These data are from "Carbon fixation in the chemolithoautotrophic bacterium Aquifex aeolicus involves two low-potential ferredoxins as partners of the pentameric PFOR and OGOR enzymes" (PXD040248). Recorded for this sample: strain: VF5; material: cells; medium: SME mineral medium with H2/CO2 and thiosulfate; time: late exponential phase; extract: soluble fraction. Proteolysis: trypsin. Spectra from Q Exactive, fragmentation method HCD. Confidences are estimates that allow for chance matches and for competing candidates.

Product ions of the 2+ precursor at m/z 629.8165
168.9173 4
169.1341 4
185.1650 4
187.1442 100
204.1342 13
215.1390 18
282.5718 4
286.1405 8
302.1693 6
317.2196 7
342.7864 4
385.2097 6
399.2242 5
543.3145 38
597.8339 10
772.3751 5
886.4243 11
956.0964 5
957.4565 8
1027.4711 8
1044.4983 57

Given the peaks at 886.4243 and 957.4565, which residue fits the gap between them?
They sit 71.0322 apart, and that matches alanine (A) (residue mass 71.0371).

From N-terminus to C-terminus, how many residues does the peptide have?
The peptide is 12 residues long.

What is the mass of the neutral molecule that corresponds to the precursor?
1257.618 Da, from (m/z − 1.00728) × 2.

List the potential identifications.
TISANNDPEIGK
Est. probability: 99%
Runners-up: none

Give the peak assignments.
a2 187.14
y2 204.13
b2 215.14
b3 302.17
y3 317.22
y5 543.31
y7 772.38
y8 886.42
y9 957.46
y10-NH3 1027.47
y10 1044.50

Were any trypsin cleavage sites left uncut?
No missed cleavages.